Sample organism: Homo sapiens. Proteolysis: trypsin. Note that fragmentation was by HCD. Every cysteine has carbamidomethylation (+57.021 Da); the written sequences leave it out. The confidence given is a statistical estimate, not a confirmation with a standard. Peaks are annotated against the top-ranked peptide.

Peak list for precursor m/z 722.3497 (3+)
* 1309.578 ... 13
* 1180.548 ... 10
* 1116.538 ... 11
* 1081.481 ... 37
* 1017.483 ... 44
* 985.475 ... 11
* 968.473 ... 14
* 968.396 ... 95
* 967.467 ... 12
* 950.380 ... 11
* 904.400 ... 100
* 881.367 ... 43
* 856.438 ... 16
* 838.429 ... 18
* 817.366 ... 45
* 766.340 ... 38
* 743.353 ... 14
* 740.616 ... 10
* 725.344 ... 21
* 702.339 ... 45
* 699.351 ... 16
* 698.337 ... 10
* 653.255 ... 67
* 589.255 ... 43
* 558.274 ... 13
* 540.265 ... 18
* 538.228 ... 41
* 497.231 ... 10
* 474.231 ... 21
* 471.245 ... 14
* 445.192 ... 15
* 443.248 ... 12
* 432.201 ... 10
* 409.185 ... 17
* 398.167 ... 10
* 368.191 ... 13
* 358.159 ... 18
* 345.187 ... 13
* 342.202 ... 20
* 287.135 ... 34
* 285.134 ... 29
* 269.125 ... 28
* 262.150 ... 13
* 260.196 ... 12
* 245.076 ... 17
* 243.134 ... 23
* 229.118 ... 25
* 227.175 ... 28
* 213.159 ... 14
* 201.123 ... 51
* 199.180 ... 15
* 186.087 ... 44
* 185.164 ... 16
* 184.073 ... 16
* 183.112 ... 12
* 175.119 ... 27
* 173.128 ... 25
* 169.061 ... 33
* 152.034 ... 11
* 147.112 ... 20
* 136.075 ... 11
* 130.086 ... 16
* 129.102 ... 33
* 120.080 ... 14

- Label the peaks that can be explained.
  904.40 [y8-CH4SO], 968.40 [y8], 653.26 [y5], 201.12 [int(TV)], 702.34 [y6-CH4SO], 817.37 [y7-CH4SO], 1017.48 [y9-CH4SO], 186.09 [b2], 881.37 [y7], 589.26 [y5-CH4SO], 538.23 [y4], 766.34 [y6], 1081.48 [y9], 287.14 [b3], 169.06 [b2-NH3], 269.13 [b3-H2O], 227.18 [int(LL)], 175.12 [y1], 173.13 [int(TV-CO)], 229.12 [int(VE)], 243.13 [int(LE)], 474.23 [y4-CH4SO], 725.34 [b7-H2O], 342.20 [int(DLL)], 358.16 [int(EDL)], 838.43 [b8-H2O], 409.19 [y3], 245.08 [int(ED)], 185.16 [int(VL-CO)], 856.44 [b8], 445.19 [int(TVED)], 199.18 [int(LL-CO)], 471.25 [int(EDLL)], 743.35 [b7], 968.47 [b9-H2O isotope], 213.16 [int(VL)], 262.15 [y2], 345.19 [y3-CH4SO], 368.19 [b4-H2O], 967.47 [b9-H2O], 183.11 [int(TV-H2O)], 985.48 [b9], 950.38 [y8-H2O], 497.23 [b5-H2O], 1180.55 [y10]

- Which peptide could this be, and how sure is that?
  {"GQTVEDLLEVLSDIDEM[Oxidation]SR": "99%"}